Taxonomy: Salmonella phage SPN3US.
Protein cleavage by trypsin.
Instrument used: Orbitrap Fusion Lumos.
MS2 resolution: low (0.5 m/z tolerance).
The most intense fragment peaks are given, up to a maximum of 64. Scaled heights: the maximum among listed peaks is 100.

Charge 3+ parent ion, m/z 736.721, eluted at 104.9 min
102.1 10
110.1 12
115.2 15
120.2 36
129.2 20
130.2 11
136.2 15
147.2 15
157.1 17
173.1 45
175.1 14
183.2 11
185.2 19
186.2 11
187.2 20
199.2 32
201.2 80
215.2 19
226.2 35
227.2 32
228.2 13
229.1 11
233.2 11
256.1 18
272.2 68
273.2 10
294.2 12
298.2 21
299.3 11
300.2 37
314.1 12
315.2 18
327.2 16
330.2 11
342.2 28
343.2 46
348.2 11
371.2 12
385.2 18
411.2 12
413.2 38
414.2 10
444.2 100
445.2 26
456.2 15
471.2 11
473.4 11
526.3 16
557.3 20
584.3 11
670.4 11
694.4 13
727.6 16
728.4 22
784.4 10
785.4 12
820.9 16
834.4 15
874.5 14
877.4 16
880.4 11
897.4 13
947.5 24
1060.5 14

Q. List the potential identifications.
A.
  AEAAILADIANQFWHIPAEK [99%]

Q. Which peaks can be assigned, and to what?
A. 147.2 [y1] | 444.2 [y4] | 557.3 [y5] | 694.4 [y6] | 880.4 [y7] | 727.6 [y12²⁺] | 785.4 [y13²⁺] | 820.9 [y14²⁺] | 201.2 [b2] | 272.2 [b3] | 343.2 [b4] | 456.2 [b5] | 129.2 [y1-H2O] | 173.1 [a2] | 315.2 [a4] | 110.1 [immonium H] | 120.2 [immonium F] | 445.2 [y4 13C]